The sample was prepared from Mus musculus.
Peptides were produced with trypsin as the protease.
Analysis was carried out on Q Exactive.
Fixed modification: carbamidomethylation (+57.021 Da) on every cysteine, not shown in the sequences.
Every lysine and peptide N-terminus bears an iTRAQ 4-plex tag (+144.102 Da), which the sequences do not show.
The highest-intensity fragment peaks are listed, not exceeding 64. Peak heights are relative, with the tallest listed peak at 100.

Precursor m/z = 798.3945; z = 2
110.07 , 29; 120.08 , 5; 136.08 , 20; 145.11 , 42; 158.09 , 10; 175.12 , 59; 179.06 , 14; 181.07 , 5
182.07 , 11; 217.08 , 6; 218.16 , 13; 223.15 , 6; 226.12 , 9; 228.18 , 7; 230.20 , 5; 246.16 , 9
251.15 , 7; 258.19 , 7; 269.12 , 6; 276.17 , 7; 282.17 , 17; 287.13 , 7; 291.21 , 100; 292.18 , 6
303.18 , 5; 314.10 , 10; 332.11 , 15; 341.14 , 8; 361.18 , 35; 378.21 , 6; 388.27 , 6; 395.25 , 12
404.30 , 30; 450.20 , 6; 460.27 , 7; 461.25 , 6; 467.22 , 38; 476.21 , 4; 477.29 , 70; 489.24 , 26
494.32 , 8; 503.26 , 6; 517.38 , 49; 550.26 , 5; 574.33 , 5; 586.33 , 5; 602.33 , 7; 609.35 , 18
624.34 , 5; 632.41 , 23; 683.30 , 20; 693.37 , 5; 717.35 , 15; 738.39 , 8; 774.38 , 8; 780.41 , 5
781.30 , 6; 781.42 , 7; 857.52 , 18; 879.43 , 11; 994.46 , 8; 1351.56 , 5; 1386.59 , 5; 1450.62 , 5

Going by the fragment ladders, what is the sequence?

With m/z 798.3945 and charge 2+, the precursor has a neutral mass of 1594.774 Da.

Start at 19.018 (water plus a proton) and follow the y series from the C-terminus:
y1 291.21: +272.19 = K(+144.10)
y2 477.29: +186.08 = W
y4 693.37: +216.08 = a mass that would fit D + T, or E + S
y(n) 879.43: +186.06 = a mass that would fit W, or A + D, or E + G
y(n) 994.46: +115.03 = D
Last y -> MH+ (whole peptide): 601.32 = an unassigned stretch

b series (read from the N-terminus; start 1.007, a proton):
b1 246.16: +245.15 = T with the terminal +144.10
b2 361.18: +115.02 = D
b3 489.24: +128.06 = Q
b4 602.33: +113.09 = L/I
b5 717.35: +115.02 = D
b6 774.38: +57.03 = G

Across the two ladders, b 774.38 to the complement of y 693.37: 129.04 = E

What the steps support is TDQLDGE(216.08 Da)WK; they leave the rest open. Mass does not tell L from I, so L stands for either.

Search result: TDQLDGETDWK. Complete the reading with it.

Gap 216.08 -> TD (216.075)
Whole peptide: calculated 1594.772 Da, measured 1594.774.

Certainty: very high, 99%
Labelled peaks:
tag ion 145.11
a1 218.16
b1 246.16
y1 291.21
b2 361.18
y2-NH3 460.27
a3 461.25
y2 477.29
b3 489.24
a4 574.33
b4 602.33
y4 693.37
b5 717.35
b6 774.38
y6 879.43
y7 994.46